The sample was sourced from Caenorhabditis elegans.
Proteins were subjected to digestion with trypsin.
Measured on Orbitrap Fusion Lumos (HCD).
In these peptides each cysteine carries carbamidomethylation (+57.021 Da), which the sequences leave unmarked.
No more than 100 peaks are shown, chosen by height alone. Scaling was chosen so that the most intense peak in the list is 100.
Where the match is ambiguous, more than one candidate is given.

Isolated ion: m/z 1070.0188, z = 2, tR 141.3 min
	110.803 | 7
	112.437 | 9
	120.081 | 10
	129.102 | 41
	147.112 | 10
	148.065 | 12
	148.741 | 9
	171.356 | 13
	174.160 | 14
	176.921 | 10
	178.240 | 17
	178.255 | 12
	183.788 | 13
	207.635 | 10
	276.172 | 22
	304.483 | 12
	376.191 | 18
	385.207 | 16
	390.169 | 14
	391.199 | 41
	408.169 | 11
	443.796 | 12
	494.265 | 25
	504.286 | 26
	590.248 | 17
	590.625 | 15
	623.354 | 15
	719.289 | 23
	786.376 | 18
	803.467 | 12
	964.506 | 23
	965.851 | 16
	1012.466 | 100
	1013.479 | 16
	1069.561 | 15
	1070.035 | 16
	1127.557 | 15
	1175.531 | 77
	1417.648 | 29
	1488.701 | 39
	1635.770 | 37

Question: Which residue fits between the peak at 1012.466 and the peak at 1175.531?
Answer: The gap amounts to 163.065; the matching residue is tyrosine (Y) at residue mass 163.063.

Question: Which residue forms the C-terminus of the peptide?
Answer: Lysine [K].

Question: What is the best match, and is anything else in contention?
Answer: FKDIFAEIYPEYEAEFK, secure

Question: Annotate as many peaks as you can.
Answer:
  147.112 y(1)
  494.265 y(4)
  786.376 y(6)
  1012.466 y(8)
  1175.531 y(9)
  1417.648 y(11)
  1488.701 y(12)
  1635.770 y(13)
  276.172 b(2)
  391.199 b(3)
  504.286 b(4)
  964.506 b(8)
  129.102 y(1)-H2O
  376.191 internal-DIF
  390.169 internal-YPE
  590.248 internal-PEYEA
  719.289 internal-PEYEAE
  120.081 imm. F